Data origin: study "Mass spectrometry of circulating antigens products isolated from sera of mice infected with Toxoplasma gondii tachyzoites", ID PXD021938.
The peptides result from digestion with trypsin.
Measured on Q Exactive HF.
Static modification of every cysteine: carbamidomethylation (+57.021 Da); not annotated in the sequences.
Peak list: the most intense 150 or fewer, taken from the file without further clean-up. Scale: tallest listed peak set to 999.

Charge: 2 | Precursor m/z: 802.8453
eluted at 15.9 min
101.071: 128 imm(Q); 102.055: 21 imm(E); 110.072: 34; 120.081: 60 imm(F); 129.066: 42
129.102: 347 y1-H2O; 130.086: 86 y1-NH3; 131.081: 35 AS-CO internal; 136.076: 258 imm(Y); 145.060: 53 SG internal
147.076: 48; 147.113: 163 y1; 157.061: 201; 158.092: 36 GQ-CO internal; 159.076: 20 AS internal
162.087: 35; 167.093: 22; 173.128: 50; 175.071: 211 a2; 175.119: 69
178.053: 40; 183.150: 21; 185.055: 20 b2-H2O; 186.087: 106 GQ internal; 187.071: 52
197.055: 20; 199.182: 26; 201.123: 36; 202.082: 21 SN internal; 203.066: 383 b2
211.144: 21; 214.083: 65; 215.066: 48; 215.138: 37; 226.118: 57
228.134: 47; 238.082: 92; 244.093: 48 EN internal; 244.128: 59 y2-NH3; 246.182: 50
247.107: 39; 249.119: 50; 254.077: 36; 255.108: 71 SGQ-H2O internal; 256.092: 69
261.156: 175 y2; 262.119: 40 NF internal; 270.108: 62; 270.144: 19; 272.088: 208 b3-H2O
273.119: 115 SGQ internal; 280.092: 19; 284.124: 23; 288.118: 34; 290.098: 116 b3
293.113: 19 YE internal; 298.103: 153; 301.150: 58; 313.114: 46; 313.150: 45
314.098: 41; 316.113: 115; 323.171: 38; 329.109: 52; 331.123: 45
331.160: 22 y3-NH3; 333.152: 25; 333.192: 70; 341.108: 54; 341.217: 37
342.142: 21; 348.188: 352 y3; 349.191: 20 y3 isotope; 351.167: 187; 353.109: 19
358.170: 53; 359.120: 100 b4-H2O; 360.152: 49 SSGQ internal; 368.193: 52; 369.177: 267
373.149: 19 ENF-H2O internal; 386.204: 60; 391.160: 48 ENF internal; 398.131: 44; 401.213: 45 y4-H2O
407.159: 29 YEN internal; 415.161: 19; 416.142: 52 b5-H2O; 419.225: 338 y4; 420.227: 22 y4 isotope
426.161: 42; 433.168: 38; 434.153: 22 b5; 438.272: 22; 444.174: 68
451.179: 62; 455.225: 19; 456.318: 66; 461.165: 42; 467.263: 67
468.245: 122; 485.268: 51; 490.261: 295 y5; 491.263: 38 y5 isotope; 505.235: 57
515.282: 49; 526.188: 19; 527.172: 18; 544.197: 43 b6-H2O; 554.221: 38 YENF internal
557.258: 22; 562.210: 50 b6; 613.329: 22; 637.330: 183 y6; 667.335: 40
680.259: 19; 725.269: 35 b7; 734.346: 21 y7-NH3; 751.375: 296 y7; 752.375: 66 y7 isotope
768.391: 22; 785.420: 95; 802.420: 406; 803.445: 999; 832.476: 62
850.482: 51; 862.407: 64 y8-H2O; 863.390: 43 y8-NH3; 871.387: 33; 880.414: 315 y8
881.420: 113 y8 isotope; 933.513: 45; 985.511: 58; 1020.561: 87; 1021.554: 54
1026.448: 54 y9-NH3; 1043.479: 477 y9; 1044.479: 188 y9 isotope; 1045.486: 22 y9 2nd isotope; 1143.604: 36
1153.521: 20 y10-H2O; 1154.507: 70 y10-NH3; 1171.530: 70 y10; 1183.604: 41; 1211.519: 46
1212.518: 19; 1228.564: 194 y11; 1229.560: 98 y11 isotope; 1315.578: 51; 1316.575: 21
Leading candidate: SDSSGQYENFAASNK [0.99]
Monoisotopic mass: 1603.6750 Da
Precursor error: +0.6 ppm
Intensity explained: 53%